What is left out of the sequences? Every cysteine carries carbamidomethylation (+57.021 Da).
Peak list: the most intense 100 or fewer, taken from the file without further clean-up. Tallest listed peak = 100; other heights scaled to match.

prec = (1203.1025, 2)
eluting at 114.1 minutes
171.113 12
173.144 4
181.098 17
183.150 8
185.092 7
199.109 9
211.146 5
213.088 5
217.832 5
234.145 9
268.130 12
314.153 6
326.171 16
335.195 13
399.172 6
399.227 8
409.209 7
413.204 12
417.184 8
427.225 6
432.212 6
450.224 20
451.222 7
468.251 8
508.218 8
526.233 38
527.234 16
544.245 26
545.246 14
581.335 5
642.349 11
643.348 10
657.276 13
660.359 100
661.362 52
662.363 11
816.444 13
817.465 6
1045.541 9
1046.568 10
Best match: [Gln->pyro-Glu]-QFSPTMSPTLSSITQGVPLDTSK - 90%
Precursor mass error: +3.0 ppm
Intensity explained: 81%
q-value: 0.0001
From protein: CREB-regulated transcription coactivator 2 (CRTC2, Q53ET0)
Matched peaks: 171.113 -> int(PT-CO), 181.098 -> int(PT-H2O), 183.150 -> int(PL-CO), 185.092 -> int(SP), 199.109 -> int(PT), 211.146 -> int(PL), 234.145 -> y2+, 326.171 -> int(PLD), 335.195 -> y3+, 399.227 -> int(SPTL), 417.184 -> int(SPTM), 432.212 -> y4-H2O+, 450.224 -> y4+, 526.233 -> b5-H2O+, 527.234 -> b5-H2O+ iso1, 544.245 -> b5+, 545.246 -> b5+ iso1, 642.349 -> y6-H2O+, 643.348 -> y6-H2O+ iso1, 657.276 -> b6-H2O+, 660.359 -> y6+, 661.362 -> y6+ iso1, 662.363 -> y6+ iso2, 816.444 -> y8+, 1045.541 -> y10+

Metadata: Organism of origin: Homo sapiens. Recorded for this sample: strain: HCCLM3; material: cells; treatment: ionizing irradiation; extract: CRTC2 pull-down, tryptic digest. The digest was prepared with trypsin. Peptides were fragmented with HCD and the spectra were recorded on Orbitrap Eclipse.